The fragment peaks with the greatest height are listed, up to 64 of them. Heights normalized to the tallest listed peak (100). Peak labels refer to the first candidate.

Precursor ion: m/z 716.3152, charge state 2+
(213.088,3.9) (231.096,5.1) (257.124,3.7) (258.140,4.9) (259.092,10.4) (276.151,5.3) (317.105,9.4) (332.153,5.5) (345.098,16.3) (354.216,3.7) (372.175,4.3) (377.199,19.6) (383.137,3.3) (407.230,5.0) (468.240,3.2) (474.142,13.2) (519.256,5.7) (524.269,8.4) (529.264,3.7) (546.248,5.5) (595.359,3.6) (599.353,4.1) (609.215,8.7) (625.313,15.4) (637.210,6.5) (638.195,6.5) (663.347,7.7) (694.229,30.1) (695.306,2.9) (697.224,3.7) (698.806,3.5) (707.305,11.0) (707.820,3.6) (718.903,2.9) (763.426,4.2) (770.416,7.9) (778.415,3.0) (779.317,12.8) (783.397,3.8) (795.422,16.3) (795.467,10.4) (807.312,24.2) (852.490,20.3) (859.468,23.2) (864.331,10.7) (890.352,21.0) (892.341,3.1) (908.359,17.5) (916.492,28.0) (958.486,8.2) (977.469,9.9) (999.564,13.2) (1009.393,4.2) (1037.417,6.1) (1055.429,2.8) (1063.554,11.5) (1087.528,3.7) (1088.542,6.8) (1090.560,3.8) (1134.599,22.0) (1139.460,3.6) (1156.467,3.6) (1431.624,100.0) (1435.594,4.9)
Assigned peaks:
258.140,y2-H2O
276.151,y2
377.199,y3
524.269,y4
707.305,parent-H2O^2+
890.352,b7-H2O
908.359,b7
1037.417,b8-H2O
1055.429,b8
1139.460,b9-NH3
1156.467,b9
1431.624,parent
Peptide: C[+57.0215]KEC[+57.0215]DKSFTEK
Probability: 0.90
Other contenders: none found
Modifications: carbamidomethylation on C1 and carbamidomethylation on C4
Calculated mass: 1430.6170 Da
Mass error: -0.8 ppm
Order not fixed by the main ion series: C1-S7, E10-K11

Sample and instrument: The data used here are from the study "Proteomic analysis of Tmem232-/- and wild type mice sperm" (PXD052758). Organism: Mus musculus. The sample: material: sperm from caudal epididymis; time: 8 weeks old; multiplexed genotypes: Tmem232 knockout and wild type. Protease used: trypsin. Spectrometer: timsTOF Pro. Fragment m/z values are singly charged equivalents where a charge could be assigned, and as recorded otherwise.